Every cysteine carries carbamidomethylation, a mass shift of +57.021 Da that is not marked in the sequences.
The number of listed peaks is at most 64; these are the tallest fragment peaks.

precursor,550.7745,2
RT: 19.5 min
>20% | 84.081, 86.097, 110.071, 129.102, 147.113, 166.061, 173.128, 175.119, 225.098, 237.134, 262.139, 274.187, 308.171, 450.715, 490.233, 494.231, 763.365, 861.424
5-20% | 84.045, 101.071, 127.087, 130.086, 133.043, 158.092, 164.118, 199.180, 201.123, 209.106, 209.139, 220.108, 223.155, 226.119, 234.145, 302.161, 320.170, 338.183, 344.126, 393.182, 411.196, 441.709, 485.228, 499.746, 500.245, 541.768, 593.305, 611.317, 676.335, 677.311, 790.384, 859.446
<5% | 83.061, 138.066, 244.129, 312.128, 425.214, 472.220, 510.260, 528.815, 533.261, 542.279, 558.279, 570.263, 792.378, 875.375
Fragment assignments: 147.113 y1 +K, 262.139 y2 +D, 393.182 y3 +M, 490.233 y4 +P, 676.335 y6 +SV, 763.365 y7 +S, 450.715 y8++ +H, 494.231 y9++ +S, 201.123 b2 +LS, 338.183 b3 +H, 425.214 b4 +S, 611.317 b6 +SV, 129.102 y1-H2O, 130.086 y1-NH3, 244.129 y2-H2O, 472.220 y4-H2O, 441.709 y8-H2O++, 485.228 y9-H2O++, 320.170 b3-H2O, 593.305 b6-H2O, 173.128 a2, 541.768 parent-H2O++, 225.098 internal SH, 312.128 internal SHS, 344.126 internal PMD, 411.196 internal HSSV, 84.081 Imm-K-NH3, 86.097 Imm-L/I, 110.071 Imm-H
First choice: LSHSSVPMDK - 99%
Modified residues: none; Formula: C46H77N13O16S; Taxon: Homo sapiens

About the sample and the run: Organism(s): Homo sapiens. Sample details: strain: LoVo. The proteins were cleaved with trypsin. The fragmentation method was HCD.